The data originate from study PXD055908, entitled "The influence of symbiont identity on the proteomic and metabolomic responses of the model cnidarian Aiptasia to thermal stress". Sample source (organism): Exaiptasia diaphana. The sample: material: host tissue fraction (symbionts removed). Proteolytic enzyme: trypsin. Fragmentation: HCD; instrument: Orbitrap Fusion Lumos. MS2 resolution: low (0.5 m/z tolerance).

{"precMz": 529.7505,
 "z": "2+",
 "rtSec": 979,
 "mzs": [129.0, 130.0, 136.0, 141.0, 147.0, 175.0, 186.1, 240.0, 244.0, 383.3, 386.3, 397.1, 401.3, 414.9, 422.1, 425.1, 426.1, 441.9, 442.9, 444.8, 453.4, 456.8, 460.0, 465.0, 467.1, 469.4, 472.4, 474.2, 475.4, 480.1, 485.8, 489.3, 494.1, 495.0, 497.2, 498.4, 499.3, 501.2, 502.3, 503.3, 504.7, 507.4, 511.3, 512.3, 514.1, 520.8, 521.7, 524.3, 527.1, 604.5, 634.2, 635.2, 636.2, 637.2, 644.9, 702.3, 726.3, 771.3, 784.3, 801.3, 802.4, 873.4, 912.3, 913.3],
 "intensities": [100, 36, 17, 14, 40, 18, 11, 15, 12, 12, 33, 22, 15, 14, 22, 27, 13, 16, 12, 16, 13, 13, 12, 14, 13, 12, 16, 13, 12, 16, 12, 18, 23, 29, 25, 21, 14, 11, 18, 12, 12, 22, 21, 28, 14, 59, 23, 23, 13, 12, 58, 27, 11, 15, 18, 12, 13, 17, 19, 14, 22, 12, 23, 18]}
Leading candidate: ASEHPDFQK
P(correct): 0.98
Not ruled out: none
Modifications: none
Chemical formula: C46H67N13O16
Precursor mass error: +3.4 ppm
Intensity explained: 37%
Backbone bonds with an ion: 5 of 8
Order taken from the database: A1-E3, P5-D6
Assigned peaks:
y1-H2O	129.0
precursor-H2O++	520.8
y5	634.2
y1	147.0
y6++	386.3
y5 M+1	635.2
b4	425.1
b8	912.3
y8++ or a5	494.1
y3	422.1
b7	784.3
y6	771.3
b6	637.2
b2-H2O	141.0